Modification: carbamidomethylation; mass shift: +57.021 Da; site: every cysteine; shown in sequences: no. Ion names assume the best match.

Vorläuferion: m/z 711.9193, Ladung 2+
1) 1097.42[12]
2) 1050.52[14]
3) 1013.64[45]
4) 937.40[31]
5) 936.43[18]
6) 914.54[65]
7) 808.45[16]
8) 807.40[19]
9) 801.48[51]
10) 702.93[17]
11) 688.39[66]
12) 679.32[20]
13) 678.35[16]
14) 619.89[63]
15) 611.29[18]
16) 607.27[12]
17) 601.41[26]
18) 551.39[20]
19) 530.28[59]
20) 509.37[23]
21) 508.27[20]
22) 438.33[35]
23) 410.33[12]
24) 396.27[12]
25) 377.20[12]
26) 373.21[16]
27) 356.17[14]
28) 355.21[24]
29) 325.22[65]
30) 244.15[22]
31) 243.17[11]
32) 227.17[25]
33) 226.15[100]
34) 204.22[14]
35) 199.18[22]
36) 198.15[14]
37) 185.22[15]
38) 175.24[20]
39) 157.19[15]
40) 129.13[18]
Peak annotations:
129.13 → y1-18
157.19 → a2
185.22 → b2
204.22 → y2
410.33 → b4
509.37 → b5
530.28 → y6
601.41 → y7
619.89 → y13^2
688.39 → y8
702.93 → parent-18^2
801.48 → y9
914.54 → y10
1013.64 → y11
Top candidate: IAPQVLLSAPTGAGK
Estimated probability: 99%
Formula: C64H111N17O19
Precursor error: -0.1 ppm
Share of listed intensity explained: 45%
Residues whose order the peaks leave open: I1-A2, P3-Q4, P10-A13, G14-K15

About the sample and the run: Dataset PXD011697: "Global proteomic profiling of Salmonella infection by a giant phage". The sample under study is from Salmonella phage SPN3US. Recorded for this sample: material: cells; medium: M9CA medium with glucose. Proteins were subjected to digestion with trypsin. Recorded on Orbitrap Fusion Lumos. MS2 resolution: low (0.5 m/z tolerance).